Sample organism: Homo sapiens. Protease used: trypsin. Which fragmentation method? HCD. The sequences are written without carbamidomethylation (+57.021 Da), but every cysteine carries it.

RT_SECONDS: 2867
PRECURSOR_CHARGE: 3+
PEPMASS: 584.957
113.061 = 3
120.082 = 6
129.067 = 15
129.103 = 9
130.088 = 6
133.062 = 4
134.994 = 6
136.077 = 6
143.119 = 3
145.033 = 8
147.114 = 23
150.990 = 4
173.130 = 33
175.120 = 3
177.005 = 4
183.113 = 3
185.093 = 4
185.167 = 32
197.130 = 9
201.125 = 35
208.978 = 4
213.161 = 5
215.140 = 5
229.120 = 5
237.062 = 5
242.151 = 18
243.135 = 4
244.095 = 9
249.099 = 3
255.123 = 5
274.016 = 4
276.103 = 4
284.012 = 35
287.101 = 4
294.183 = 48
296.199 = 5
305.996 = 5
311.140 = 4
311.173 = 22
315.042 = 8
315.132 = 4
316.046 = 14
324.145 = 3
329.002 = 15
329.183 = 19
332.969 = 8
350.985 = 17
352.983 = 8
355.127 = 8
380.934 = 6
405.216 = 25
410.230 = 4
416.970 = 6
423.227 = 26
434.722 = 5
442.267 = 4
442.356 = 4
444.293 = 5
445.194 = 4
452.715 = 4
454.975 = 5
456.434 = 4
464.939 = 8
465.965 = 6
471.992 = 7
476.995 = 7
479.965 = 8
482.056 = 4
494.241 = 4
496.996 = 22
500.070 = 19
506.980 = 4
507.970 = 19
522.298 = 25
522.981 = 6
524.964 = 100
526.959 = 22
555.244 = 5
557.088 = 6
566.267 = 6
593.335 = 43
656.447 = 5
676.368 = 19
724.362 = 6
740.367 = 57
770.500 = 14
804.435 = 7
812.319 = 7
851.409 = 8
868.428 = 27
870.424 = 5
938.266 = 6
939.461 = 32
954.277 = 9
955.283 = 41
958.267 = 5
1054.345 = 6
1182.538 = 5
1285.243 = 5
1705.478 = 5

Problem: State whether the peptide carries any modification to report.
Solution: Yes. What should be reported: oxidation on M11.

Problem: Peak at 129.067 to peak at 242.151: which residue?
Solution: The gap is 113.084, which matches leucine or isoleucine (L/I), residue mass 113.084.

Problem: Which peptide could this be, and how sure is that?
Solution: GALSLEDQAQM(+15.99)AVEFK [0.99]

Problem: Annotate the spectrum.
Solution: 740.37: y6, 294.18: y2, 593.34: y5, 939.46: y8, 868.43: y7, 423.23: y3, 522.30: y4, 405.22: y3-H2O, 147.11: y1, 311.17: b4-H2O, 676.37: y6-CH4SO, 329.18: b4, 242.15: b3, 129.07: b2, 129.10: y1-H2O, 851.41: y7-NH3, 804.44: y7-CH4SO, 120.08: imm F, 130.09: y1-NH3, 434.72: y7(2+), 1182.54: y10, 315.13: int. DQA, 442.27: b5, 445.19: int. SLED